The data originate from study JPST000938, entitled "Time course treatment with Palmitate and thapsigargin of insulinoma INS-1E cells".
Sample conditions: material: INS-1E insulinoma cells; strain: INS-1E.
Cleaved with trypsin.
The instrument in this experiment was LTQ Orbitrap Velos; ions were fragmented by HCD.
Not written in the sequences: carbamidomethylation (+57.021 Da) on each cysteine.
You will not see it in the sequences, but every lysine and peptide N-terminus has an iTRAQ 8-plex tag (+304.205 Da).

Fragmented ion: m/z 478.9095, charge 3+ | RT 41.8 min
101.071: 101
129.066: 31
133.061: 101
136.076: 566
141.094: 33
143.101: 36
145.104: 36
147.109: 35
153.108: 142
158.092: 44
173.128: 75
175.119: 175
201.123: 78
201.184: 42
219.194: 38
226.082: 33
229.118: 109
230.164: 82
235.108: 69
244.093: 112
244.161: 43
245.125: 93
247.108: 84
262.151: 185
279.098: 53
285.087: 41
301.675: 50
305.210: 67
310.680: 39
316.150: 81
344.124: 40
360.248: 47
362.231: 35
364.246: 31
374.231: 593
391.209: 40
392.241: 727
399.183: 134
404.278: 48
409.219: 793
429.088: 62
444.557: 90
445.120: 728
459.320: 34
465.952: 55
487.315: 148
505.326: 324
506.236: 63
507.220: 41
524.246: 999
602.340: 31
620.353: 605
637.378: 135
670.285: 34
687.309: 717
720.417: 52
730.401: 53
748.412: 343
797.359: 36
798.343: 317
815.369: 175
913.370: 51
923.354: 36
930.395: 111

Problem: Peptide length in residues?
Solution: Number of residues: 9.

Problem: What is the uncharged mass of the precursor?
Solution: By the relation M = (m/z − 1.00728) × 3, M is 1433.707 Da.

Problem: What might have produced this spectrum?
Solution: SLDQYDFSR - 0.99

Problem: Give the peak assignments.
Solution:
- imm Q, 101.071
- imm Y, 136.076
- y1-NH3, 158.092
- y1, 175.119
- internal LD-CO, 201.123
- internal LD, 229.118
- internal FS, 235.108
- internal DQ, 244.093
- y2-NH3, 245.125
- y2, 262.151
- internal YD, 279.098
- intact tag, 305.210
- a1, 364.246
- y3-H2O, 391.209
- b1, 392.241
- y6-H2O++, 399.183
- y3, 409.219
- b2-H2O, 487.315
- b2, 505.326
- y4-H2O, 506.236
- y4-NH3, 507.220
- y4, 524.246
- b3-H2O, 602.340
- b3, 620.353
- y5-NH3, 670.285
- y5, 687.309
- a4, 720.417
- b4-H2O, 730.401
- b4, 748.412
- y6-H2O, 797.359
- y6-NH3, 798.343
- y6, 815.369
- y7-NH3, 913.370
- y7, 930.395

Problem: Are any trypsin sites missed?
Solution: None.